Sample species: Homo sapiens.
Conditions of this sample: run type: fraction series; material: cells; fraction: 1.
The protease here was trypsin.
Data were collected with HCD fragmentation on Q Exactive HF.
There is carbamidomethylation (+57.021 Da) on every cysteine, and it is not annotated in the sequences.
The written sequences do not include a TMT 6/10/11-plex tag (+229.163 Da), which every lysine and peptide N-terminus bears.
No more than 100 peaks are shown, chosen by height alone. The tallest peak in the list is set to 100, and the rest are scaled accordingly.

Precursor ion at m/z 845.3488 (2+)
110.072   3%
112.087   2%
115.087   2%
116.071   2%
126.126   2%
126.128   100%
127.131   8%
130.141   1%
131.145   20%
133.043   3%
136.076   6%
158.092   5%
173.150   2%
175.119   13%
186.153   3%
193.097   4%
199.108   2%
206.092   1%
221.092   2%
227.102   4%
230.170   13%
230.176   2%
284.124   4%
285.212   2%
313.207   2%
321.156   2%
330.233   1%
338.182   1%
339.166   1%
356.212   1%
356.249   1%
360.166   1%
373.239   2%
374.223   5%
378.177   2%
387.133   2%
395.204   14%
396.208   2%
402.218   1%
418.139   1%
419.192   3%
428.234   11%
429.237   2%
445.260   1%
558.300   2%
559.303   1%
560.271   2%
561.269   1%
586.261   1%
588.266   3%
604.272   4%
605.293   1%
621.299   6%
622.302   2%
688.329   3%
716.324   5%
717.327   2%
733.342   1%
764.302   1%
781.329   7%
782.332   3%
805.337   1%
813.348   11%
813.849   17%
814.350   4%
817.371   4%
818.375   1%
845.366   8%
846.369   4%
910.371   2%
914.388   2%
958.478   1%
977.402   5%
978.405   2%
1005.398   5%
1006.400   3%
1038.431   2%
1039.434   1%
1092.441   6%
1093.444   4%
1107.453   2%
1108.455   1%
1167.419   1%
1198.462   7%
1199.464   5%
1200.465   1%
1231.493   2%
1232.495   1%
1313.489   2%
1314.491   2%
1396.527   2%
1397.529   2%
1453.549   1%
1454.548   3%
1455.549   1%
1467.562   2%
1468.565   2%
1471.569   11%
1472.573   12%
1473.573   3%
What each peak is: 175.119 (y1) | 338.182 (y2) | 395.204 (y3) | 621.299 (y5) | 781.329 (y6) | 910.371 (y7) | 1038.431 (y8) | 1198.462 (y9) | 1313.489 (y10) | 158.092 (y1-NH3) | 321.156 (y2-NH3) | 378.177 (y3-NH3) | 604.272 (y5-NH3) | 764.302 (y6-NH3) | 428.234 (b2-CH4SO) | 588.266 (b3-CH4SO) | 716.324 (b4-CH4SO) | 845.366 (b5-CH4SO) | 1005.398 (b6-CH4SO) | 1231.493 (b8-CH4SO) | 813.348 (precursor-CH4SO^2) | 284.124 (int PEG) | 387.133 (int ECP) | 418.139 (int CQE) | 112.087 (imm(R-NH3)) | 133.043 (imm(C(cam))) | 136.076 (imm(Y)) | 230.170 (tag ion) | 126.126 (reporter ion) | 126.128 (reporter ion) | 127.131 (reporter ion) | 130.141 (reporter ion) | 131.145 (reporter ion) | 396.208 (y3 isotope) | 429.237 (b2-CH4SO isotope) | 622.302 (y5 isotope) | 717.327 (b4-CH4SO isotope) | 782.332 (y6 isotope) | 813.849 (precursor-CH4SO^2 isotope) | 814.350 (precursor-CH4SO^2 2nd isotope) | 846.369 (b5-CH4SO isotope) | 1006.400 (b6-CH4SO isotope) | 1039.434 (y8 isotope) | 1199.464 (y9 isotope) | 1200.465 (y9 2nd isotope) | 1232.495 (b8-CH4SO isotope) | 1314.491 (y10 isotope)
Best match: M(+15.99)DCQECPEGYR, 0.99
Modified residues: oxidation on M1 | Theoretical neutral mass: 1688.6796 Da | Matched intensity: 71% | Bond coverage: 9 of 10 | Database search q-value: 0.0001 | Protein match: Filamin-A (FLNA, P21333) | Protein positions: 2474-2484 | Measured neutral mass: 1688.683 Da | Residues whose order the peaks leave open: P7-E8